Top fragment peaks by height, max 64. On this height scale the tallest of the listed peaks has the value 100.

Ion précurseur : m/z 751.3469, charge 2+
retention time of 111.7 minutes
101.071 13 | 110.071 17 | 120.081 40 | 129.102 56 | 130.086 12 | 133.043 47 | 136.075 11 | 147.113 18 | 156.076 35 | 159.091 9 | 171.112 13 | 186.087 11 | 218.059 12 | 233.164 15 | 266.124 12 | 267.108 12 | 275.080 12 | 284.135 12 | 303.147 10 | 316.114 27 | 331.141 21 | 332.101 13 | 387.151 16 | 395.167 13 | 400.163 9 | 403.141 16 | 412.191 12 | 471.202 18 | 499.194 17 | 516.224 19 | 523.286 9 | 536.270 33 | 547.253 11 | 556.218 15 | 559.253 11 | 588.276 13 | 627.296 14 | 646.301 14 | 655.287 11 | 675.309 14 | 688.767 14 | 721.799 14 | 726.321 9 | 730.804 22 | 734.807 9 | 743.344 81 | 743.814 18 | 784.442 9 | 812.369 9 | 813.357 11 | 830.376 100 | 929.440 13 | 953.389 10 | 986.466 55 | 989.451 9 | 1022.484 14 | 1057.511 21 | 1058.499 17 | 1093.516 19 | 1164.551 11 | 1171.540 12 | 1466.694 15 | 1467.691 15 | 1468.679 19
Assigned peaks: y7 = 830.38 | y6 = 743.34 | y9 = 986.47 | C(cam) immonium = 133.04 | F immonium = 120.08 | y1 = 156.08 | b3 = 331.14 | y10 = 1057.51 | b5 = 516.22 | b5-NH3 = 499.19 | H immonium = 110.07 | internal-GC(+57.02)NA = 403.14 | b6-NH3 = 556.22 | y5 = 646.30 | Q immonium = 101.07 | b2 = 171.11 | internal-GC(+57.02)N = 332.10 | y3-NH3 = 395.17 | y8 = 929.44 | internal-PSFQQ = 588.28 | internal-GC(+57.02) = 218.06 | y2-H2O = 266.12 | y11 = 1171.54 | y2-NH3 = 267.11 | internal-C(+57.02)N = 275.08 | y2 = 284.14 | y3 = 412.19 | internal-NA = 186.09 | y4 = 559.25 | y7-NH3 = 813.36 | b7-NH3 = 655.29 | a3 = 303.15 | y7-H2O = 812.37 | y6-NH3 = 726.32
Top hit: LGC(+57.02)NAGVSPSFQQH (confidence 99%)
Modifications: carbamidomethylation on C3
Calculated monoisotopic mass: 1500.6780 Da
Precursor error: +0.9 ppm
Share of listed intensity explained: 60%
Bonds covered: 12 of 13
Measured neutral mass: 1500.679 Da
Order not fixed by the main ion series: L1-G2

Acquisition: In terms of species, the sample is from Homo sapiens. Sample conditions: fraction: 03. Fragmentation technique: HCD.